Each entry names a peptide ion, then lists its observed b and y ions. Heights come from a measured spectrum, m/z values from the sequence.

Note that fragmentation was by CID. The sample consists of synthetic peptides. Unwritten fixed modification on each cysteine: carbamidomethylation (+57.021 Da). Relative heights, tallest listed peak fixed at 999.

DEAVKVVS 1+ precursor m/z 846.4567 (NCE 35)
245.077 ... 30 <b2>
316.114 ... 160 <b3>
415.182 ... 230 <b4>
432.282 ... 70 <y4>
531.350 ... 20 <y5>
543.277 ... 100 <b5>
602.387 ... 40 <y6>
642.346 ... 659 <b6>
731.430 ... 100 <y7>
741.414 ... 999 <b7>

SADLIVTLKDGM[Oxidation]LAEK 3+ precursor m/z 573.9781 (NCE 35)
274.103 ... 40 <b3>
387.187 ... 30 <b4>
454.231 ... 20 <y8(2+)>
500.271 ... 50 <b5>
510.773 ... 20 <y9(2+)>
557.311 ... 10 <b11(2+)>
561.297 ... 60 <y10(2+)>
599.340 ... 10 <b6>
610.831 ... 150 <y11(2+)>
667.373 ... 150 <y12(2+)>
723.915 ... 140 <y13(2+)>
779.360 ... 30 <y7>
781.429 ... 999 <y14(2+)>
787.411 ... 10 <b15(2+)>
816.948 ... 30 <y15(2+)>

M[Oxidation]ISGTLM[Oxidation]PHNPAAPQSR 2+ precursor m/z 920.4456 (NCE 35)
487.262 ... 772 <y4>
489.249 ... 45 <y9(2+)>
506.228 ... 136 <b5>
558.299 ... 182 <y5>
619.312 ... 91 <b6>
629.337 ... 91 <y6>
667.835 ... 91 <y12(2+)>
718.359 ... 91 <y13(2+)>
725.844 ... 45 <b14(2+)>
726.389 ... 999 <y7>
746.870 ... 91 <y14(2+)>
766.347 ... 136 <b7>
789.874 ... 45 <b15(2+)>
790.386 ... 182 <y15(2+)>
840.432 ... 318 <y8>
846.928 ... 45 <y16(2+)>
863.400 ... 45 <b8>
977.491 ... 45 <y9>
1000.459 ... 91 <b9>
1074.544 ... 954 <y10>
1114.502 ... 318 <b10>
1221.579 ... 136 <y11>
1282.592 ... 91 <b12>
1334.663 ... 318 <y12>
1353.629 ... 318 <b13>
1578.740 ... 91 <b15>
1579.765 ... 91 <y15>

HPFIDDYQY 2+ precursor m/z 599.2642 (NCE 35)
182.081 ... 190 <y1>
235.119 ... 30 <b2>
310.140 ... 90 <y2>
363.166 ... 20 <b6(2+)>
444.698 ... 290 <b7(2+)>
473.203 ... 30 <y3>
495.271 ... 340 <b4>
508.727 ... 999 <b8(2+)>
610.298 ... 40 <b5>
703.257 ... 10 <y5>
725.325 ... 260 <b6>
888.389 ... 320 <b7>
1016.447 ... 979 <b8>

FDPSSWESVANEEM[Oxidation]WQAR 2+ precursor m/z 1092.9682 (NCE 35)
374.215 ... 30 <y3>
534.219 ... 20 <b5>
560.294 ... 110 <y4>
707.329 ... 80 <y5>
720.299 ... 80 <b6>
826.362 ... 30 <y13(2+)>
836.372 ... 140 <y6>
849.341 ... 130 <b7>
936.373 ... 60 <b8>
961.921 ... 999 <y16(2+)>
965.415 ... 140 <y7>
1019.434 ... 10 <y17(2+)>
1035.442 ... 280 <b9>
1079.458 ... 240 <y8>
1106.479 ... 70 <b10>
1150.495 ... 589 <y9>
1220.522 ... 40 <b11>
1249.563 ... 110 <y10>
1336.595 ... 250 <y11>
1349.564 ... 60 <b12>
1465.638 ... 140 <y12>
1478.607 ... 30 <b13>
1625.642 ... 30 <b14>
1651.717 ... 40 <y13>
1738.749 ... 20 <y14>
1811.722 ... 20 <b15>
1922.834 ... 10 <y16>
1939.780 ... 30 <b16>

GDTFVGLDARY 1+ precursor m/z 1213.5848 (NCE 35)
409.219 ... 170 <y3>
694.352 ... 10 <y6>
793.420 ... 10 <y7>
940.489 ... 20 <y8>
1032.511 ... 130 <b10>
1041.536 ... 999 <y9>

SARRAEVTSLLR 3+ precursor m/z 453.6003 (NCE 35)
175.119 ... 300 <y1>
244.663 ... 200 <y4(2+)>
288.203 ... 100 <y2>
336.183 ... 200 <b6(2+)>
401.287 ... 200 <y3>
409.243 ... 100 <y7(2+)>
436.241 ... 400 <b8(2+)>
444.761 ... 500 <y8(2+)>
479.757 ... 200 <b9(2+)>
488.319 ... 500 <y4>
522.812 ... 599 <y9(2+)>
536.299 ... 999 <b10(2+)>
542.316 ... 100 <b5>
589.367 ... 400 <y5>
592.841 ... 799 <b11(2+)>
688.435 ... 200 <y6>

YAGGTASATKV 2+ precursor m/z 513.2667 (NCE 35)
235.108 ... 370 <b2>
246.181 ... 90 <y2>
292.129 ... 40 <b3>
347.229 ... 60 <y3>
349.151 ... 40 <b4>
396.217 ... 20 <y9(2+)>
418.266 ... 50 <y4>
431.735 ... 90 <y10(2+)>
450.198 ... 50 <b5>
454.727 ... 260 <b10(2+)>
505.298 ... 360 <y5>
521.235 ... 20 <b6>
576.335 ... 160 <y6>
608.267 ... 20 <b7>
677.383 ... 80 <y7>
679.305 ... 30 <b8>
734.404 ... 70 <y8>
780.352 ... 130 <b9>
791.426 ... 999 <y9>
862.463 ... 80 <y10>
908.447 ... 80 <b10>